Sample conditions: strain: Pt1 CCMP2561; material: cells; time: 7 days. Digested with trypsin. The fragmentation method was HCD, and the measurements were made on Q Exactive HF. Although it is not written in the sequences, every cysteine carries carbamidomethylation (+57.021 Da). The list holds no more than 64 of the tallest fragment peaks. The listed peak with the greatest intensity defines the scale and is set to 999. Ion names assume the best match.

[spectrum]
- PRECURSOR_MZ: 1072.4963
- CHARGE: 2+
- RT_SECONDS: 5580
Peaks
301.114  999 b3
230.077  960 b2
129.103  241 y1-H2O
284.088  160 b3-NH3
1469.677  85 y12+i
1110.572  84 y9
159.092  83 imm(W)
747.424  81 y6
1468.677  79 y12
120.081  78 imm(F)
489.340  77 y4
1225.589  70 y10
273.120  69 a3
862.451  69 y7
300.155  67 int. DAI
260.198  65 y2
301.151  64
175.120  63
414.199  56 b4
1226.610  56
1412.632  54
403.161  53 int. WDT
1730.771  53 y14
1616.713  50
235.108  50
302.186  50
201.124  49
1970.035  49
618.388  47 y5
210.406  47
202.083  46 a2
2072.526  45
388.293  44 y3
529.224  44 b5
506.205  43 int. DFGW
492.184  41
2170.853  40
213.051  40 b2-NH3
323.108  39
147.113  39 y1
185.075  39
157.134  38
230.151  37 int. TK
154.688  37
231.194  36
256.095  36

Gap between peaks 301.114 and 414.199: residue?
Delta = 113.085; match: leucine or isoleucine (L/I) (residue mass 113.084).

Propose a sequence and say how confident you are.
NDAIDFGWDTFDEETKLK - 0.99

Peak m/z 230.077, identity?
m/z: 230.077 | Ion: b2 | Description: the first 2 residues (ND), charge 1+

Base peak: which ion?
The ion b3 accounts for m/z 301.114: the first 3 residues (NDA), charge 1+.

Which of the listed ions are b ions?
b2, b3, b4 and b5.